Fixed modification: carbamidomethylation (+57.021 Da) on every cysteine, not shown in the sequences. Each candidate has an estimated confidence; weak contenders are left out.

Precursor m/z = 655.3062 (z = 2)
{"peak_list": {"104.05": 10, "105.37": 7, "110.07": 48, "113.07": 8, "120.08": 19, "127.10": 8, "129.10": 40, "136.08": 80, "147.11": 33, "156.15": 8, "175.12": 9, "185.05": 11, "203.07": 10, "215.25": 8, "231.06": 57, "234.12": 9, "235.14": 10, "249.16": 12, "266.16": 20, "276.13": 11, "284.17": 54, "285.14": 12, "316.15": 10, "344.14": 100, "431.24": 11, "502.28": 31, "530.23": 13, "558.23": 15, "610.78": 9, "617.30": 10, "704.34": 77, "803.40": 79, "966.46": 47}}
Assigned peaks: 147.11: y(1) | 284.17: y(2) | 431.24: y(3) | 502.28: y(4) | 617.30: y(5) | 704.34: y(6) | 803.40: y(7) | 966.46: y(8) | 231.06: b(2) | 344.14: b(3) | 129.10: y(1)-H2O | 266.16: y(2)-H2O | 203.07: a(2) | 316.15: a(3) | 285.14: int FH | 110.07: imm H | 120.08: imm F | 136.08: imm Y
Candidate sequences:
1) DDLYVSDAFHK, probability 99%
Formula: C59H84N14O20 | Monoisotopic mass: 1308.5986 Da | Mass error: -0.6 ppm | Explained intensity: 83% | Source protein: Antithrombin-III (SERPINC1, P01008) | Residues: 392-402 | Residues whose order the peaks leave open: none

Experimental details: The sample comes from Homo sapiens. Sample conditions: run type: fraction series; material: kidney cortex biopsy, pooled; fraction: gel slice 13. Proteins were subjected to digestion with trypsin. The instrument used was Q Exactive HF.